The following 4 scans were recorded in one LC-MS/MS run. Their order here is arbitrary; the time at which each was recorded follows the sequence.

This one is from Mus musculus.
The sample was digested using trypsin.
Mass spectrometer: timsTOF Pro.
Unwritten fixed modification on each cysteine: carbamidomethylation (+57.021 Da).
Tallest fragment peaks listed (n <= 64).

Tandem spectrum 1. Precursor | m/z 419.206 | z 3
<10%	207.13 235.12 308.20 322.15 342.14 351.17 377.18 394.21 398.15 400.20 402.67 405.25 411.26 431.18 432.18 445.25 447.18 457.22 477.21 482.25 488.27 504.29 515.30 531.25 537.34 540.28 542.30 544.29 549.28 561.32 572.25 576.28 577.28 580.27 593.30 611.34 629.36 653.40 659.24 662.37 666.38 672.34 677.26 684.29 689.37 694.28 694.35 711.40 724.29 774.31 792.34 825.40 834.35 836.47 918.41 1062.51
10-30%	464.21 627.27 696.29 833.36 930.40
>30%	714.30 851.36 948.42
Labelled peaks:
377.18 y3
464.21 y4
627.27 y5
714.30 y6
851.36 y7
948.42 y8
531.25 y9(2+)
308.20 b3
405.25 b4
542.30 b5
447.18 y4-NH3
696.29 y6-H2O
833.36 y7-H2O
930.40 y8-H2O
235.12 PH internal
322.15 PHS internal
Candidates, best first:
- PPLPHSYSSDR | almost certain, 99%
RT: 8.2 min

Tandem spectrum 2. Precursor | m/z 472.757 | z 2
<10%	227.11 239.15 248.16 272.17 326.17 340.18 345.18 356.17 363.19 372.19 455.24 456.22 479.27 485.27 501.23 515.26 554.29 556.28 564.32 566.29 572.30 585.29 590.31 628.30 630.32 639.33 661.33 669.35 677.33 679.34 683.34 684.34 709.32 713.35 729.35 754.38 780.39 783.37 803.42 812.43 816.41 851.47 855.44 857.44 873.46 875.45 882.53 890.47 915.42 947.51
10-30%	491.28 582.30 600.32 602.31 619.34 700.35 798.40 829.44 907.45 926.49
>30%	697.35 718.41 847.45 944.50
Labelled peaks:
248.16 y2
363.19 y3
491.28 y4
619.34 y5
718.41 y6
847.45 y7
326.17 b3
697.35 b6
798.40 b7
345.18 y3-H2O
602.31 y5-NH3
829.44 y7-H2O
564.32 b5-H2O
679.34 b6-H2O
780.39 b7-H2O
944.50 parent
372.19 QKD internal
485.27 EVQK internal
Candidates, best first:
- PEVQKDTK | almost certain, 99%
RT: 4.5 min

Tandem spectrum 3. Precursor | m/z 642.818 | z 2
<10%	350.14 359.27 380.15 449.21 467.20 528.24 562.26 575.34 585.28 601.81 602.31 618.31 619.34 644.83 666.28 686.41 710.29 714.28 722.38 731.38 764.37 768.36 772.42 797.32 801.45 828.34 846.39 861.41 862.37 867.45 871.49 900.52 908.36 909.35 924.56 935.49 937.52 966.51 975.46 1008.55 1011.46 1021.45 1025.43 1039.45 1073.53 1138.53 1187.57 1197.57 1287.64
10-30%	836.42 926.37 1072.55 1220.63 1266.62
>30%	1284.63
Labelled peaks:
359.27 y3
575.34 y5
722.38 y6
836.42 y7
935.49 y8
1072.55 y9
1187.57 y10
350.14 b3
449.21 b4
710.29 b6
797.32 b7
926.37 b8
1039.45 b9
1138.53 b10
772.42 y7-CH4SO
871.49 y8-CH4SO
1008.55 y9-CH4SO
585.28 y10-H2O(2+)
862.37 b8-CH4SO
908.36 b8-H2O
909.35 b8-NH3
975.46 b9-CH4SO
1021.45 b9-H2O
1011.46 a9
1284.63 parent
Candidates, best first:
- PDHVNM(+15.99)SELVK | almost certain, 99%
RT: 18.3 min

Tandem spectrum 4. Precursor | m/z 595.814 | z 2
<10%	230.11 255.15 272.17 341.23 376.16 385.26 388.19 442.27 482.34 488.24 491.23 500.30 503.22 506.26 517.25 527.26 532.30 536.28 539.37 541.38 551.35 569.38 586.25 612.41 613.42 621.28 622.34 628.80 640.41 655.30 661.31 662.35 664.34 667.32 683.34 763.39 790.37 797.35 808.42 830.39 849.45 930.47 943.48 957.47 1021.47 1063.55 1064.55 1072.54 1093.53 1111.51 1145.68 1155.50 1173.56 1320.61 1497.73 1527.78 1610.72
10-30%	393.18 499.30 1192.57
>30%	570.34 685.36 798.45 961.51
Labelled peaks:
272.17 y2
385.26 y3
499.30 y5
570.34 y6
685.36 y7
798.45 y8
961.51 y9
230.11 b2
393.18 b3
506.26 b4
621.28 b5
1072.54 y10-NH3
536.28 y10-H2O(2+)
Candidates, best first:
- TQYLDAGGIPR | almost certain, 99%
RT: 17.0 min